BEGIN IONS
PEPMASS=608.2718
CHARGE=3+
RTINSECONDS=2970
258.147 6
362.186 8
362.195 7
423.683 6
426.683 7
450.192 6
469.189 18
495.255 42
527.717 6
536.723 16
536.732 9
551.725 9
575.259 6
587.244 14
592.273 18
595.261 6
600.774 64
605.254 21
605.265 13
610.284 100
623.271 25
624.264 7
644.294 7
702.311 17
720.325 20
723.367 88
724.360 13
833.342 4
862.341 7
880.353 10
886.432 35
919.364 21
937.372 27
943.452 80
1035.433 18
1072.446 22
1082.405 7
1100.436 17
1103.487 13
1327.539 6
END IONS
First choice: EKYDSPC(+57.02)GYLDYQGK
Confidence: 99%
Calculated monoisotopic mass: 1821.7880 Da
Mass error: +3.1 ppm
Explained intensity: 80%
Backbone bonds with an ion: 9 of 14
Precursor neutral mass: 1821.794 Da
Residues whose order the peaks leave open: E1-K2, Y3-D4, Y12-K15
Ions assigned: 258.147 = b(2), 362.186 = y(6)^2, 469.189 = b(8)^2, 495.255 = y(4), 592.273 = y(5)-H2O, 600.774 = y(10)^2, 605.254 = b(5)-H2O, 610.284 = y(5), 623.271 = b(5), 644.294 = y(11)^2, 702.311 = b(6)-H2O, 720.325 = b(6), 723.367 = y(6), 862.341 = b(7)-H2O, 880.353 = b(7), 886.432 = y(7), 919.364 = b(8)-H2O, 937.372 = b(8), 943.452 = y(8), 1072.446 = a(9), 1100.436 = b(9), 1103.487 = y(9)

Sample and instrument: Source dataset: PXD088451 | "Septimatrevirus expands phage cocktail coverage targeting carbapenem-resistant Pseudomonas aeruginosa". Proteins were proteolysed with trypsin. Acquisition was done on timsTOF HT.